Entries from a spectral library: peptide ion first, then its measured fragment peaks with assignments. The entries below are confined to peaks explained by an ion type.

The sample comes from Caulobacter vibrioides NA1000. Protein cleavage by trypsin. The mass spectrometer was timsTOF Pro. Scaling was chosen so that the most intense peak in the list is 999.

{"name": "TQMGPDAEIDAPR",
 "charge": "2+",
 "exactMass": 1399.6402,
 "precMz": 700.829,
 "peaks": {"212.101": [189, "b2-H2O"], "230.111": [482, "b2"], "343.205": [726, "y3"], "361.151": [63, "b3"], "418.172": [72, "b4"], "458.235": [157, "y4"], "520.751": [95, "y10++"], "571.315": [139, "y5"], "577.758": [207, "y11-NH3++"], "586.274": [157, "y11++"], "641.270": [62, "PDAEID internal"], "683.336": [81, "y6-NH3"], "684.273": [124, "b7-NH3"], "691.815": [208, "precursor-H2O++"], "771.397": [379, "y7"], "869.407": [72, "y8-NH3"], "983.471": [999, "y9"], "1040.496": [660, "y10"], "1171.541": [605, "y11"]}}
Confidence in the match: high, 99%